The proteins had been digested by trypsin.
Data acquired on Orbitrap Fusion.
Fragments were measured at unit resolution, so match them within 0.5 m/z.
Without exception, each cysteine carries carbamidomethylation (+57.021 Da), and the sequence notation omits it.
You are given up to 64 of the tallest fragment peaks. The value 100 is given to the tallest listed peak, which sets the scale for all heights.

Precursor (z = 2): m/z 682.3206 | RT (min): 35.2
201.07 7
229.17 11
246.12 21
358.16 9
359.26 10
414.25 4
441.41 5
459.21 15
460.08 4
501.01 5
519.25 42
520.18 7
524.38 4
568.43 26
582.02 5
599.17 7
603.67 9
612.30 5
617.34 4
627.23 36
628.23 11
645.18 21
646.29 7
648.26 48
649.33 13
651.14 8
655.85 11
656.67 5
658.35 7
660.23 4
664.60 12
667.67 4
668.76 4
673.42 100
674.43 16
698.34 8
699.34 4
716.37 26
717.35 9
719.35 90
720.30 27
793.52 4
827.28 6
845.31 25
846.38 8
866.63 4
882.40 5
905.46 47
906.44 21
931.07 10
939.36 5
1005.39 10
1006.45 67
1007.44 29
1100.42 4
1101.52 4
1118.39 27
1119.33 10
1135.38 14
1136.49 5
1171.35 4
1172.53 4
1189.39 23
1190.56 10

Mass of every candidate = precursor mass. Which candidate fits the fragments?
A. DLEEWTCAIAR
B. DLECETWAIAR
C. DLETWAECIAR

C

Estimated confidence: secure
Assigned peaks: 201.07 a2, 229.17 b2, 246.12 y2, 358.16 b3, 359.26 y3, 459.21 b4, 460.08 b4+i, 519.25 y4, 520.18 y4+i, 568.43 y9²⁺, 617.34 a5, 627.23 b5-H2O, 628.23 b5-H2O+i, 645.18 b5, 646.29 b5+i, 648.26 y5, 649.33 y5+i, 673.42 prec-H2O²⁺, 698.34 b6-H2O, 699.34 b6-H2O+i, 716.37 b6, 717.35 b6+i, 719.35 y6, 720.30 y6+i, 827.28 b7-H2O, 845.31 b7, 846.38 b7+i, 905.46 y7, 906.44 y7+i, 1005.39 b8, 1006.45 y8, 1007.44 y8+i, 1100.42 b9-H2O, 1118.39 b9, 1119.33 b9+i, 1135.38 y9, 1136.49 y9+i, 1189.39 b10, 1190.56 b10+i